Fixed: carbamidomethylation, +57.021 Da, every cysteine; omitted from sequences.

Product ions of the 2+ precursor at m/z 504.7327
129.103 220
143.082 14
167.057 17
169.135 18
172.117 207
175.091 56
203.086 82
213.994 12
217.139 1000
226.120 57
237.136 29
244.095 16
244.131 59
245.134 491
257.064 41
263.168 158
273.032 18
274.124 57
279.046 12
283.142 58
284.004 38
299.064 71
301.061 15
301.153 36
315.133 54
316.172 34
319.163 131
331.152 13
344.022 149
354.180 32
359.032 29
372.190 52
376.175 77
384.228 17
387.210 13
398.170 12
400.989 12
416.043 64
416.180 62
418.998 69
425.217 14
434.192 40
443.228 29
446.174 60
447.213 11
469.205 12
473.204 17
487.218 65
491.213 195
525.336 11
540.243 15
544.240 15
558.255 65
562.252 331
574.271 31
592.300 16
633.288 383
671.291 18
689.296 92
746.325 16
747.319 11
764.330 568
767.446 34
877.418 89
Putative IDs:
- MLMAAGDKDG, 99%
Formula: C40H69N11O15S2
Monoisotopic mass: 1007.4416 Da
Share of listed intensity explained: 68%
Residues the ladder does not order: K8-G10
Assignments:
129.103 220 "?"
143.082 14 "internal AA"
167.057 17 "?"
169.135 18 "?"
172.117 207 "?"
175.091 56 "internal MA-CO"
203.086 82 "internal MA"
213.994 12 "?"
217.139 1000 "a2"
226.120 57 "?"
237.136 29 "?"
244.095 16 "internal AGD"
244.131 59 "internal DK"
245.134 491 "b2"
257.064 41 "?"
263.168 158 "?"
273.032 18 "?"
274.124 57 "internal MAA"
279.046 12 "?"
283.142 58 "?"
284.004 38 "?"
299.064 71 "?"
301.061 15 "?"
301.153 36 "y3-H2O"
315.133 54 "internal AAGD"
316.172 34 "internal LMA"
319.163 131 "y3"
331.152 13 "?"
344.022 149 "?"
354.180 32 "?"
359.032 29 "?"
372.190 52 "internal AGDK"
376.175 77 "b3"
384.228 17 "?"
387.210 13 "internal LMAA"
398.170 12 "?"
400.989 12 "?"
416.043 64 "?"
416.180 62 "y4-H2O"
418.998 69 "?"
425.217 14 "?"
434.192 40 "y4"
443.228 29 "?"
446.174 60 "?"
447.213 11 "b4"
469.205 12 "?"
473.204 17 "y5-H2O"
487.218 65 "?"
491.213 195 "y5"
525.336 11 "?"
540.243 15 "?"
544.240 15 "y6-H2O"
558.255 65 "?"
562.252 331 "y6"
574.271 31 "?"
592.300 16 "?"
633.288 383 "y7"
671.291 18 "?"
689.296 92 "?"
746.325 16 "y8-H2O"
747.319 11 "?"
764.330 568 "y8"
767.446 34 "?"
877.418 89 "y9"

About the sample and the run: The sample originates from Homo sapiens. The experiment used HCD for fragmentation.